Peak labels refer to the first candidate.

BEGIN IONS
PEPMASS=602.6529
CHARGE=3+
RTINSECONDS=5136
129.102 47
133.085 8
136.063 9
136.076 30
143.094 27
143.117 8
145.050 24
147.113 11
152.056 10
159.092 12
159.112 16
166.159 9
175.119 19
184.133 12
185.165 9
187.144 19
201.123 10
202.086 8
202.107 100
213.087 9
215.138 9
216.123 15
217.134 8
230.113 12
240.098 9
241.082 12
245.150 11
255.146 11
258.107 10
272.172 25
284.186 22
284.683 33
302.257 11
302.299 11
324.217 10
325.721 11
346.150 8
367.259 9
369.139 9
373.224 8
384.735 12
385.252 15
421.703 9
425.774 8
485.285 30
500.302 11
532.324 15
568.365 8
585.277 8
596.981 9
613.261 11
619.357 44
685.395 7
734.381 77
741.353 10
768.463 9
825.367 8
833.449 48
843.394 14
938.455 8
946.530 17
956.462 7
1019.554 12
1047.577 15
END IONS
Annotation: y6 (734.38); y7 (833.45); y5 (619.36); y2 (272.17); y1 (175.12); y8 (946.53); y3 (385.25); y4 (532.32); y9 (1047.58); b7-NH3 (843.39); b2-NH3 (241.08); a2 (230.11); y2-NH3 (255.15); b5-H2O (613.26); b6-H2O (741.35); b2 (258.11); b3-H2O (369.14); b2-H2O (240.10); precursor-NH3^3 (596.98); b7-H2O^2 (421.70); int(PFK) (373.22); b8-NH3 (956.46)
Candidate sequences:
#1 QEEPFKTIVDSFLPR (0.99)
Mods: none; Calculated mass: 1804.9359 Da; Share of listed intensity explained: 39%; Source protein: Photosystem II oxygen evolution complex protein PsbP (Esi_0254_0023, D8LJF7); Protein positions: 217-231; Order taken from the database: Q1-E2, E3-K6

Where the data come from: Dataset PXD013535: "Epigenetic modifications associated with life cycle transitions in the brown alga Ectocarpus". Organism of origin: Ectocarpus siliculosus. Conditions of this sample: strain: Ec32; material: histones from isolated nuclei; extract: acid-extracted histones, SDS-PAGE gel band, protease digest. Digestion enzyme: trypsin. Fragmentation: HCD; instrument: Q Exactive HF-X.